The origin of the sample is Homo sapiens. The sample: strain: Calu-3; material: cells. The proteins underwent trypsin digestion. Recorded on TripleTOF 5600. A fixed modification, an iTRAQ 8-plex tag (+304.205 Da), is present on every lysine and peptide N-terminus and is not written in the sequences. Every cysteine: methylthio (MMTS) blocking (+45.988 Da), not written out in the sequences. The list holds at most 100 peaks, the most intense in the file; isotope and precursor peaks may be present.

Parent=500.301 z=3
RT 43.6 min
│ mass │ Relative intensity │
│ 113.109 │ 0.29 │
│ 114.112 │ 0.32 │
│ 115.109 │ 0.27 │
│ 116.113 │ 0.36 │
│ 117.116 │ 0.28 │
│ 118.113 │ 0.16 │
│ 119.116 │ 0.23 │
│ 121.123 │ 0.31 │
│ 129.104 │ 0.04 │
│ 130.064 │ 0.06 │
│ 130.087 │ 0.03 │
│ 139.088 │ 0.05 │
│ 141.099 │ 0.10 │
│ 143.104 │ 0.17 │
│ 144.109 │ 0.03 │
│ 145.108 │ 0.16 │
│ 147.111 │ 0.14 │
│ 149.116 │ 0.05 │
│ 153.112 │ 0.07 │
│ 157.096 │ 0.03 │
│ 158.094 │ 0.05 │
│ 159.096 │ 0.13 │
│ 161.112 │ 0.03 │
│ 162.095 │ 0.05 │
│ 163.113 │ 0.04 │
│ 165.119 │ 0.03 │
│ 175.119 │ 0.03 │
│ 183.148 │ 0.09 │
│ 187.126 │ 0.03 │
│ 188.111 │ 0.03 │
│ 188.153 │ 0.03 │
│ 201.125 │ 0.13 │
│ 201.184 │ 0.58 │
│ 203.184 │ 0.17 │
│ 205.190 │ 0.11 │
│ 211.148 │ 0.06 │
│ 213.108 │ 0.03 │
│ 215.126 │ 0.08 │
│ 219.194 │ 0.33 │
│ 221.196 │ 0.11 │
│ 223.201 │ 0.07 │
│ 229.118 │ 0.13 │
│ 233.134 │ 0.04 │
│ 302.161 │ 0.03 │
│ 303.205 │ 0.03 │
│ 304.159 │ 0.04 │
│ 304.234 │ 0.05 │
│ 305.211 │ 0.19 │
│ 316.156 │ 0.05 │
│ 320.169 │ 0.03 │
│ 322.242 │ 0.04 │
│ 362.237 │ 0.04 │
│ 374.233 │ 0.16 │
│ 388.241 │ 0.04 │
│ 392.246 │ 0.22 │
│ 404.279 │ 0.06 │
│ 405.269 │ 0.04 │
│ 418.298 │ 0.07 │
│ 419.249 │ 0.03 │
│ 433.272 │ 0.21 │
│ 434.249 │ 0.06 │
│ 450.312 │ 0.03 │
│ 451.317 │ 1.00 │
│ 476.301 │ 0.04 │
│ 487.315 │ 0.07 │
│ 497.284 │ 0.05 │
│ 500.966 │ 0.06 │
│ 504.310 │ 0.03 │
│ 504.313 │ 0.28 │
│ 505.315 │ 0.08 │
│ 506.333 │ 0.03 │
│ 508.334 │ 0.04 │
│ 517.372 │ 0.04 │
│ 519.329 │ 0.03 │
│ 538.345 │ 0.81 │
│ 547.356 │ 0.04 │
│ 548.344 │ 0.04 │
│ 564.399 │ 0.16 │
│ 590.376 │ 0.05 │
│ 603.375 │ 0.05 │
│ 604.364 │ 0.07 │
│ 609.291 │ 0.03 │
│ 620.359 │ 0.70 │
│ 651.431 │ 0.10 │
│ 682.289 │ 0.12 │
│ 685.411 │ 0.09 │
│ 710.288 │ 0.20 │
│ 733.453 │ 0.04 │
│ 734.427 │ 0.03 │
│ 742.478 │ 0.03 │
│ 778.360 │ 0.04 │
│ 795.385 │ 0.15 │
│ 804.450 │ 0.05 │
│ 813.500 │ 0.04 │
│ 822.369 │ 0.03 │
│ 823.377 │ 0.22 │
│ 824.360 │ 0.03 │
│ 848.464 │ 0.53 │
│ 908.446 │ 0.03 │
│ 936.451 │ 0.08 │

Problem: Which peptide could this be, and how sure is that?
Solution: SLDLDISK (0.99)

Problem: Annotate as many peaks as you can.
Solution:
  451.32 y1
  538.35 y2
  651.43 y3
  392.25 b1
  620.36 b3
  733.45 b4
  848.46 b5
  487.32 b2-H2O
  305.21 tag ion
  113.11 reporter
  114.11 reporter
  115.11 reporter
  116.11 reporter
  117.12 reporter
  118.11 reporter
  119.12 reporter

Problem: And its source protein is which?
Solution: 3-ketoacyl-CoA thiolase, mitochondrial (ACAA2, P42765), residues 333 to 340.

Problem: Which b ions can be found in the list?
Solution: b1, b3, b4 and b5.